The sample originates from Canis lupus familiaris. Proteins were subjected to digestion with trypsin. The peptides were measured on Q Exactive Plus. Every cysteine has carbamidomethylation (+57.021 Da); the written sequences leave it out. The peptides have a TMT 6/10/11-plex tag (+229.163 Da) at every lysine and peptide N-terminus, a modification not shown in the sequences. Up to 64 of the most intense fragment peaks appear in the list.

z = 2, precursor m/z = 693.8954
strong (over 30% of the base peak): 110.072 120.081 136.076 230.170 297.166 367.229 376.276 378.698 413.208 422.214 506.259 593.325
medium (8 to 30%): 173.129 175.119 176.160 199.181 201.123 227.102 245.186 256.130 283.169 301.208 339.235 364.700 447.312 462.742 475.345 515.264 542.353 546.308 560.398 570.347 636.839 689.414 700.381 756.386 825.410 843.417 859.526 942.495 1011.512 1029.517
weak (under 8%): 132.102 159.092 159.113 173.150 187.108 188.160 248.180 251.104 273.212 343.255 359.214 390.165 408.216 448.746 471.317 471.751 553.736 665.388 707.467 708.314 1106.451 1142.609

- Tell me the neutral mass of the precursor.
  The neutral mass is 1385.776 Da, from (m/z − 1.00728) × 2.

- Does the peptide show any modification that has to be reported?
  The answer is no.

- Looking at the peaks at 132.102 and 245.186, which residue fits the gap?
  Spacing 113.084 -> leucine or isoleucine (L/I), residue mass 113.084.

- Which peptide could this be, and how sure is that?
  HPEYSVSLLL
Estimated confidence: high, 99%
Competing matches: -

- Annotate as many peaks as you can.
  110.072 is immonium H, 132.102 is y1, 136.076 is immonium Y, 159.113 is int SV-CO, 173.129 is int SL-CO, 187.108 is int SV, 201.123 is int SL, 227.102 is int PE, 230.170 is intact tag, 245.186 is y2, 251.104 is int YS, 339.235 is a1, 367.229 is b1, 390.165 is int PEY, 413.208 is b5-H2O^2, 422.214 is b5^2, 462.742 is b6-H2O^2, 471.751 is b6^2, 506.259 is b7-H2O^2, 515.264 is b7^2, 593.325 is b3, 756.386 is b4, 825.410 is b5-H2O, 843.417 is b5, 942.495 is b6, 1011.512 is b7-H2O, 1029.517 is b7, 1142.609 is b8

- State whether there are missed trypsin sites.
  No missed cleavages.

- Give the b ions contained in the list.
  b1, b3, b4, b5, b6, b7 and b8.